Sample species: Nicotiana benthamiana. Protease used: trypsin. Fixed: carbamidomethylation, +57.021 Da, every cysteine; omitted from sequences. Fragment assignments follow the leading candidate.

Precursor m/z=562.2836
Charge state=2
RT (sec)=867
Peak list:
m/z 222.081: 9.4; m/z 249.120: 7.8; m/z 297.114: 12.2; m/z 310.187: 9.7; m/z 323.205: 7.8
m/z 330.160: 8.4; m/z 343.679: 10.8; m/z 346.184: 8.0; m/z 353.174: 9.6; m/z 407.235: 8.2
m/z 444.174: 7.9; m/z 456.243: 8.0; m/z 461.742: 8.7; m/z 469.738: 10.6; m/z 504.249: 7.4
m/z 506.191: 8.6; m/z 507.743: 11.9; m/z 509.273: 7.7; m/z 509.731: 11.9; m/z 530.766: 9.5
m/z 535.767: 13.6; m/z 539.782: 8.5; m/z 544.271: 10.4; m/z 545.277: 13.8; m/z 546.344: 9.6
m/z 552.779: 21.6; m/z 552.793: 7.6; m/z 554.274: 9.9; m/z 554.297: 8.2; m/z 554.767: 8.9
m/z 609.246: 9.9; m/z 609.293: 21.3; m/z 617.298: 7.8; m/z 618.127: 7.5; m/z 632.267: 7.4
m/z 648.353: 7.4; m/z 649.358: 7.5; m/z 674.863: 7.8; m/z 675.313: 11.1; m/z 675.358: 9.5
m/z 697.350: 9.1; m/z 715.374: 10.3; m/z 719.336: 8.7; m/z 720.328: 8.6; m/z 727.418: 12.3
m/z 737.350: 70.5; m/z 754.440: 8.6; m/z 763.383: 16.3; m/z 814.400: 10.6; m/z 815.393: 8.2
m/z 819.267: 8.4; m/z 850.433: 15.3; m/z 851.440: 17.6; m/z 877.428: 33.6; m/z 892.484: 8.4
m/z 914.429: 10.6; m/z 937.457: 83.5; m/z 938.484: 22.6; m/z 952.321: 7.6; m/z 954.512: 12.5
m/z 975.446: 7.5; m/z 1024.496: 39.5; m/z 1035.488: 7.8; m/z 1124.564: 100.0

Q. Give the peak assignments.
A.
609.293 y5
737.350 y6
850.433 y7
937.457 y8
1024.496 y9
715.374 b7
719.336 y6-H2O
720.328 y6-NH3
697.350 b7-H2O
444.174 internal-QAED

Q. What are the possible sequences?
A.
1) VSSIQAEDFK: 0.99

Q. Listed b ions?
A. b7.

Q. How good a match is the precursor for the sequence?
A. The m/z should be 562.2851 in theory, so the error is -2.7 ppm.

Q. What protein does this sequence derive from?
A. Pentatricopeptide repeat-containing protein MRL1, chloroplastic isoform X1 (LOC104245448, A0A1U7Y5F5, Nicotiana sylvestris), residues 338 to 347 (other genes whose proteins hold it: 2).

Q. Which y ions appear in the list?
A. y5, y6, y7, y8 and y9.